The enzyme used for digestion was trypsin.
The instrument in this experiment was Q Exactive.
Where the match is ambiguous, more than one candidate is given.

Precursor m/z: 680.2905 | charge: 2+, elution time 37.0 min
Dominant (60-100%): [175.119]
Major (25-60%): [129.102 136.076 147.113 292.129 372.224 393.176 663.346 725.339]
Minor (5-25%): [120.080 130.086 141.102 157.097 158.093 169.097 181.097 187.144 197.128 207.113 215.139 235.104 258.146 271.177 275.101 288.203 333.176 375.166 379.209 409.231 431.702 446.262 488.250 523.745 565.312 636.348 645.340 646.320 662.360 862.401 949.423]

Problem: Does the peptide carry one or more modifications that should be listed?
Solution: Reportable modification: yes; cyclisation to pyroglutamate on the N-terminus and carbamidomethylation on C7.

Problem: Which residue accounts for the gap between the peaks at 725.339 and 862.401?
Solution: Gap 137.062: histidine (H), residue mass 137.059.

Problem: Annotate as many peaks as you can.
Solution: 120.08 immonium F, 158.09 y1-NH3, 175.12 y1, 379.21 y3, 431.70 y7^2+, 523.75 y9^2+, 565.31 y5, 725.34 y6, 862.40 y7, 949.42 y8

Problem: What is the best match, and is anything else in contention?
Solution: [Gln->pyro-Glu]-QDSPSHC[Carbamidomethyl]SVGFR
Certainty: almost certain

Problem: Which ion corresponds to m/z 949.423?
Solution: The peak at m/z 949.423 is assigned to y8, which represents the last 8 residues (SHCSVGFR), charge 1+.

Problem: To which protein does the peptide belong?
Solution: DHH superfamily protein, subfamily 1 (TDE_1479, Q73MM9), residues 276 to 287.

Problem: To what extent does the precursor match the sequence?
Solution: m/z (calc) = 680.2910; error = -0.7 ppm.

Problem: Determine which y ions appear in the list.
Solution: y1, y3, y5, y6, y7, y8 and y9.